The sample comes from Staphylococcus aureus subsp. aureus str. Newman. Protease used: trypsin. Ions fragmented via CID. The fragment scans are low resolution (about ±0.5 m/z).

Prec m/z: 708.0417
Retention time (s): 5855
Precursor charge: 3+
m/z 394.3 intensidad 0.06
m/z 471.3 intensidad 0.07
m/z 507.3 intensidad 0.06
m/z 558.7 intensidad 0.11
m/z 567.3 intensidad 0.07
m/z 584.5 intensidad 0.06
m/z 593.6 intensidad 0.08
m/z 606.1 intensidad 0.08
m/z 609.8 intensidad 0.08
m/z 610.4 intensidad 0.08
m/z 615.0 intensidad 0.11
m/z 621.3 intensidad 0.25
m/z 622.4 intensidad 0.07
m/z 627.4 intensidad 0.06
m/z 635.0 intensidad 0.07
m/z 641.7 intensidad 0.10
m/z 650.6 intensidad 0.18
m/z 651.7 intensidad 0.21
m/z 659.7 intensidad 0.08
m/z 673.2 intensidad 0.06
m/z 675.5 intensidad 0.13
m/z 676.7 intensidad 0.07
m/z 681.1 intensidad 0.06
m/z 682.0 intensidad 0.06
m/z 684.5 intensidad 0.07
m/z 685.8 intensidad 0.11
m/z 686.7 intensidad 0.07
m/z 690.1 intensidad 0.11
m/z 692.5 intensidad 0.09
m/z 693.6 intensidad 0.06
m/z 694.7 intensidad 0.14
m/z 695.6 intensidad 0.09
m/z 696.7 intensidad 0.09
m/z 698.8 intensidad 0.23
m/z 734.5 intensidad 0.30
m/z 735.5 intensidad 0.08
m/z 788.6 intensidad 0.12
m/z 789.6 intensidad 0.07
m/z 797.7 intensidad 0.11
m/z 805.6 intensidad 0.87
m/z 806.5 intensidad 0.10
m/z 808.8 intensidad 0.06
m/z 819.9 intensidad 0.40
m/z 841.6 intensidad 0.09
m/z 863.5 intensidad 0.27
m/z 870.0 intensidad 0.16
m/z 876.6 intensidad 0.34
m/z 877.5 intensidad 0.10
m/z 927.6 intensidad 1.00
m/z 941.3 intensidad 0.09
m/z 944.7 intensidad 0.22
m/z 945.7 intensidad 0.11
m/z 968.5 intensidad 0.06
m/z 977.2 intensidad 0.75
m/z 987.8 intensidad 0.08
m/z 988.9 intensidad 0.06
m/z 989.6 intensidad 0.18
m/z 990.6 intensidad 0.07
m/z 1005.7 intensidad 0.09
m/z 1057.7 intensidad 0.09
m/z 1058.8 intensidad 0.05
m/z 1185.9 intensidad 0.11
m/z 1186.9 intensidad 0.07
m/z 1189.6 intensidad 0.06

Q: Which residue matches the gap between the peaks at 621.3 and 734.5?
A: Difference 113.2, in line with leucine or isoleucine (L/I) (residue mass 113.1).

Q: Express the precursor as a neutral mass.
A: 2121.103 Da, from (m/z − 1.00728) × 3.

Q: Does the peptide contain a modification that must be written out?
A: Yes. Present: carbamidomethylation on C18.

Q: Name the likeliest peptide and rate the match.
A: IKTGFGTGGWQLAALNIC[+57.0215]SK
Conf.: high
Alternatives: n/a

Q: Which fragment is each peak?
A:
| m/z | ion |
|---|---|
| 394.3 | y3 |
| 507.3 | y4 |
| 567.3 | b11^2 |
| 615.0 | b12-H2O^2 |
| 621.3 | y5 |
| 622.4 | y5 iso1 |
| 650.6 | b13-H2O^2 |
| 659.7 | b13^2 |
| 681.1 | y12^2 |
| 734.5 | y6 |
| 735.5 | y6 iso1 |
| 788.6 | y15^2 |
| 805.6 | y7 |
| 806.5 | y7 iso1 |
| 876.6 | y8 |
| 877.5 | y8 iso1 |
| 941.3 | y18^2 |
| 989.6 | y9 |
| 990.6 | y9 iso1 |

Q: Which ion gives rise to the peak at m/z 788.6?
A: Assignment for m/z 788.6: y15^2, i.e. the last 15 residues (GTGGWQLAALNICSK), charge 2+.

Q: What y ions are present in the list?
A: y3, y4, y5, y6, y7, y8, y9, y12, y15 and y18.

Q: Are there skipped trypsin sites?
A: After K2; 1 in total.

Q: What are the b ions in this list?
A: b11 and b13.